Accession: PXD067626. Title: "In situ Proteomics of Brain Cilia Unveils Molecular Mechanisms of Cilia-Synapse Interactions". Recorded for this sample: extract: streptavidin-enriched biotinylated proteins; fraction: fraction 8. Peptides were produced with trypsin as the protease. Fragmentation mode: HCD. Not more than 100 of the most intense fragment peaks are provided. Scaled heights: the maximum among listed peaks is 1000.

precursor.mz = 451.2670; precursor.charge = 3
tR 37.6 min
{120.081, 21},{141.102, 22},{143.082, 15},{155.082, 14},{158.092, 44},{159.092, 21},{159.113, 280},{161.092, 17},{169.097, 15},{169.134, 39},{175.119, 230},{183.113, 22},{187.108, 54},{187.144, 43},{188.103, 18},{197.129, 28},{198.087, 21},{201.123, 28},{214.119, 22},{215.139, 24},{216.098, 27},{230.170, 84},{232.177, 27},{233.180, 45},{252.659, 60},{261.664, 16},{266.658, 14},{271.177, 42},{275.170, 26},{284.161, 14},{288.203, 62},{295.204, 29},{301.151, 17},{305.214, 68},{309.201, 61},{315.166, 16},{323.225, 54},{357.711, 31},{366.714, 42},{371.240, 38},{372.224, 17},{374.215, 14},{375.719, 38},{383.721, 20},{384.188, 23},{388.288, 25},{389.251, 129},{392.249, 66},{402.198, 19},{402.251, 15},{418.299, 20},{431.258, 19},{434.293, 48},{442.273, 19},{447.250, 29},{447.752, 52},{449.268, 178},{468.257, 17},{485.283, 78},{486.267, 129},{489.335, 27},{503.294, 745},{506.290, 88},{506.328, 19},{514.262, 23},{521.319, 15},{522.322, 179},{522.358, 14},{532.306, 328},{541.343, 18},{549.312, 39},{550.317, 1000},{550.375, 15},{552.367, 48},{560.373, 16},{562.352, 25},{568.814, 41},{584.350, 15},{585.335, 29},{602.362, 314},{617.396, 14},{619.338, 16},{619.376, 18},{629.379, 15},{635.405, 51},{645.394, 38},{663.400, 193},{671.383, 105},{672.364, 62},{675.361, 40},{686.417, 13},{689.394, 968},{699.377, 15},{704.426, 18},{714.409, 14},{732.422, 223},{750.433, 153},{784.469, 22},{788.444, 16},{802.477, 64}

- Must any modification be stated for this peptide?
  Yes, it has a TMTpro tag on the N-terminus.

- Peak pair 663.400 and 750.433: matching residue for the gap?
  The interval measures 87.033 and matches serine (S), residue mass 87.032.

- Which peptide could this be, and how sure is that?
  {"(tmtpro)-SGTISVNTLR": 0.99}

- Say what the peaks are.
  158.092 is y1-NH3; 159.113 is int(SV-CO); 169.097 is int(SV-H2O); 175.119 is y1; 183.113 is int(IS-H2O); 187.108 is int(SV); 187.144 is int(TI-CO); 188.103 is int(NT-CO); 197.129 is int(TI-H2O); 198.087 is int(NT-H2O); 201.123 is int(IS); 214.119 is int(VN); 215.139 is int(TI); 216.098 is int(NT); 271.177 is y2-NH3; 288.203 is y2; 301.151 is int(SVN); 305.214 is tag ion; 315.166 is int(VNT); 371.240 is y3-H2O; 372.224 is y3-NH3; 389.251 is y3; 392.249 is b1; 402.198 is int(SVNT); 431.258 is b2-H2O; 449.268 is b2; 485.283 is y4-H2O; 486.267 is y4-NH3; 503.294 is y4; 522.322 is a3; 532.306 is b3-H2O; 550.317 is b3; 584.350 is y5-H2O; 585.335 is y5-NH3; 602.362 is y5; 635.405 is a4; 645.394 is b4-H2O; 663.400 is b4; 671.383 is y6-H2O; 672.364 is y6-NH3; 689.394 is y6; 732.422 is b5-H2O; 750.433 is b5; 784.469 is y7-H2O; 802.477 is y7